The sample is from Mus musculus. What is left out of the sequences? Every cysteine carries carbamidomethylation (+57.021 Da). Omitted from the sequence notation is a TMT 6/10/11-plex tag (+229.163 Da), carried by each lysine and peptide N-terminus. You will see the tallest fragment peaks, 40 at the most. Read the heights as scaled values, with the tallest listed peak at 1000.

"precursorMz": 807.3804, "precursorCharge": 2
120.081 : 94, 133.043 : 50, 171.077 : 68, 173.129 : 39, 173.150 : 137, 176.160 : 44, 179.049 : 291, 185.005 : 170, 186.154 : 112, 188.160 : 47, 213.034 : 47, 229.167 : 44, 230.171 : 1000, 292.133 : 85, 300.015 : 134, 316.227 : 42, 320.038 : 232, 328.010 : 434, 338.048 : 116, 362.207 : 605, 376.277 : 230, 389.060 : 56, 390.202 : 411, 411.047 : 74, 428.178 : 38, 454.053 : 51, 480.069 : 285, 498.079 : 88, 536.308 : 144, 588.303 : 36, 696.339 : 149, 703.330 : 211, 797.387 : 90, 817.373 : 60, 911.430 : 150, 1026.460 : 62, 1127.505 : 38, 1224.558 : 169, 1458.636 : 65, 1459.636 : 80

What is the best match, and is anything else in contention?
CPTN(+0.98)NTCCK, very strong, 99%

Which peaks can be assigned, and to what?
mz,ion
133.04,Imm-C(cam)
230.17,intact tag
362.21,a1
376.28,y1
390.20,b1
428.18,int(PTN(+0.98)N)
536.31,y2
588.30,b3
696.34,y3
703.33,b4
797.39,y4
817.37,b5
911.43,y5
1026.46,y6
1127.51,y7
1224.56,y8

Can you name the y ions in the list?
y1, y2, y3, y4, y5, y6, y7 and y8.

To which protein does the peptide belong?
Progranulin (Grn, P28798), residues 370 to 378.

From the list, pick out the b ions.
b1, b3, b4 and b5.